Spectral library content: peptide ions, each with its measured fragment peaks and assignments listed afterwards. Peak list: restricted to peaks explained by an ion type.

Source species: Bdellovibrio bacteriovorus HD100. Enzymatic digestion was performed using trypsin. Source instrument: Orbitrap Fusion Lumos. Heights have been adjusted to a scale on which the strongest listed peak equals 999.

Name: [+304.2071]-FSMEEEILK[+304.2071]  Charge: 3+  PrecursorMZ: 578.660
241.082 (114) int(EE-H2O)
259.092 (165) int(EE)
282.706 (53) y2^2+
305.215 (68) cleaved tag
451.320 (999) y1
452.283 (169) b1
521.303 (64) b2-H2O
539.315 (352) b2
564.404 (990) y2
642.359 (75) a3
652.346 (56) b3-H2O
670.356 (399) b3
677.488 (148) y3
771.402 (62) a4
799.398 (563) b4
806.529 (51) y4
900.446 (60) a5
910.431 (32) b5-H2O
928.440 (491) b5
1029.484 (102) a6
1057.485 (656) b6
1170.560 (32) b7
Estimated probability: 99%

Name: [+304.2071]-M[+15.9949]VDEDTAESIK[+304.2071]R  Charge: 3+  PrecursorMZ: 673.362
305.214 (28) cleaved tag
404.271 (62) y4^2+
452.249 (22) b1
487.319 (17) b2-CH4SO
504.309 (21) y6^2+
545.829 (10) y7-H2O^2+
546.321 (15) y7-NH3^2+
551.318 (12) b2
554.835 (191) y7^2+
590.392 (24) y2-NH3
602.347 (45) b3-CH4SO
652.028 (999) prec-CH4SO^3+
676.868 (90) y9^2+
731.389 (12) b4-CH4SO
734.384 (17) y10^2+
775.404 (11) y11-NH3^2+
783.914 (46) y11^2+
790.505 (11) y4-NH3
795.382 (10) b4
846.415 (56) b5-CH4SO
1108.659 (29) y7
1147.539 (12) b8-CH4SO
1223.694 (23) y8
1352.735 (11) y9
1467.760 (25) y10
1566.832 (24) y11
Estimated probability: 99%

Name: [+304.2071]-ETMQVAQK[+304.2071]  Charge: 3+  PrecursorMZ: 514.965
200.103 (51) int(AQ)
260.106 (30) int(MQ)
281.679 (89) y2-NH3^2+
305.214 (97) cleaved tag
406.262 (16) a1
434.257 (243) b1
451.320 (733) y1
517.294 (206) b2-H2O
535.305 (930) b2
561.367 (74) y2-H2O
562.353 (280) y2-NH3
579.378 (476) y2
633.390 (38) y3-NH3
638.350 (144) a3
648.337 (73) b3-H2O
650.415 (500) y3
666.345 (775) b3
732.457 (21) y4-NH3
749.483 (78) y4
766.408 (152) a4
794.403 (999) b4
876.447 (22) b5-NH3
893.467 (62) b5
964.512 (20) b6
Estimated probability: 99%